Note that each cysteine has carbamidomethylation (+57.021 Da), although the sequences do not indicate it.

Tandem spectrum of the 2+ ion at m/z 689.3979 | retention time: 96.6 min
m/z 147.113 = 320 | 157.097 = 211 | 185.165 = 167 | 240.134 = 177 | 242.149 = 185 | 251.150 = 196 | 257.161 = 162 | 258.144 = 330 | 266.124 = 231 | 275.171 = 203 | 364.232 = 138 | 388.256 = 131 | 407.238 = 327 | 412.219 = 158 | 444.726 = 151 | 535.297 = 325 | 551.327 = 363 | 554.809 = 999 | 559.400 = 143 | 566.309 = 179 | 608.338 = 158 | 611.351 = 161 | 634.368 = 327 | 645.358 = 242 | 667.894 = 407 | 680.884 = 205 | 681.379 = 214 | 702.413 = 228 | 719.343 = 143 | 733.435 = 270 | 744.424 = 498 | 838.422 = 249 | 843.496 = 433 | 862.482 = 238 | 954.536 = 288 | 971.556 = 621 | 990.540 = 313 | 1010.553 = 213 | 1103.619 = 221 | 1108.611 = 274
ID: [Carbamyl]-LLHQVVEQLQK 99%
Mods: carbamylation on the N-terminus; Chemical formula: C61H104N18O18; Precursor mass error: +2.6 ppm; Precursor neutral mass: 1376.781 Da; Residues whose order the peaks leave open: none
Interpreted peaks:
m/z 147.113 = 320 (y1) | 157.097 = 211 (b1) | 185.165 = 167 (unassigned) | 240.134 = 177 (unassigned) | 242.149 = 185 (internal QL) | 251.150 = 196 (internal LH) | 257.161 = 162 (y2-H2O) | 258.144 = 330 (y2-NH3) | 266.124 = 231 (internal HQ) | 275.171 = 203 (y2) | 364.232 = 138 (unassigned) | 388.256 = 131 (y3) | 407.238 = 327 (b3) | 412.219 = 158 (unassigned) | 444.726 = 151 (unassigned) | 535.297 = 325 (b4) | 551.327 = 363 (unassigned) | 554.809 = 999 (y9(2+)) | 559.400 = 143 (unassigned) | 566.309 = 179 (unassigned) | 608.338 = 158 (unassigned) | 611.351 = 161 (y10(2+)) | 634.368 = 327 (b5) | 645.358 = 242 (y5) | 667.894 = 407 (unassigned) | 680.884 = 205 (p-NH3(2+)) | 681.379 = 214 (p-NH3(2+) M+1) | 702.413 = 228 (unassigned) | 719.343 = 143 (unassigned) | 733.435 = 270 (b6) | 744.424 = 498 (y6) | 838.422 = 249 (unassigned) | 843.496 = 433 (y7) | 862.482 = 238 (b7) | 954.536 = 288 (y8-NH3) | 971.556 = 621 (y8) | 990.540 = 313 (b8) | 1010.553 = 213 (unassigned) | 1103.619 = 221 (b9) | 1108.611 = 274 (y9)

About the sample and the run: The biological material was derived from Homo sapiens. The sample: strain: NB4; material: cells; medium: RPMI-1640; method: label-free nanoLC-MS/MS, Q Exactive, Top10 HCD. Protease for the digest: trypsin. Fragmentation was done with HCD.